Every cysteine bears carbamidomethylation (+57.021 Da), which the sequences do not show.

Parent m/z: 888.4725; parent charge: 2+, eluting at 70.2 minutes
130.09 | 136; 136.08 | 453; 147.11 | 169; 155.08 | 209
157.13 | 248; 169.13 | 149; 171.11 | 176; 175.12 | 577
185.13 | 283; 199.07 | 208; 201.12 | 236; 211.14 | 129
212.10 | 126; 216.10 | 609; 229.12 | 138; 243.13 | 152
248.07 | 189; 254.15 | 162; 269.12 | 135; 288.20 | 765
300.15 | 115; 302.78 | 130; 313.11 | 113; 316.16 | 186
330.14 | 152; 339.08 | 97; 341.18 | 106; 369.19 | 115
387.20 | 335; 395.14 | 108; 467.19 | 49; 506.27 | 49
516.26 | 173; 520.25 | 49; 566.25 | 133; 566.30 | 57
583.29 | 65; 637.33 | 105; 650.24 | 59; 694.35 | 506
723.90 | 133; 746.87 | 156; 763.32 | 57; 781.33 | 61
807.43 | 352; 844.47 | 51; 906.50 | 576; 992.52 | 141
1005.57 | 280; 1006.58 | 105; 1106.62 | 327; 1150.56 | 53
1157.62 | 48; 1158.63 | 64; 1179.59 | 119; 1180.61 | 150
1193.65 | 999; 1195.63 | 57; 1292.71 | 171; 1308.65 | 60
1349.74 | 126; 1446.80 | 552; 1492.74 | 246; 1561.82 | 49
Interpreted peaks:
175.12	y1+
288.20	y2+
566.30	y4+
637.33	y5+
694.35	y6+
807.43	y7+
906.50	y8+
1005.57	y9+
1106.62	y10+
1193.65	y11+
1292.71	y12+
1349.74	y13+
1446.80	y14+
723.90	y14++
216.10	b2+
330.14	b3+
583.29	b6+
199.07	b2-NH3+
313.11	b3-NH3+
467.19	b5-NH3+
566.25	b6-NH3+
155.08	internal PG
171.11	internal LG
201.12	internal TV
212.10	internal NP
229.12	internal DL
254.15	internal PGV
269.12	internal NPG
341.18	internal PGVS
136.08	immonium Y
Candidate peptides:
* SQNPGVSTVVLGAYDLR, 0.99
Chemical formula: C77H126N22O26
Calculated monoisotopic mass: 1774.9214 Da
Precursor mass error: +5.1 ppm
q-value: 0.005
Observed mass: 1774.930 Da
Specificity: one end was not made by the enzyme

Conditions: Digestion enzyme: trypsin. The instrument was Q Exactive.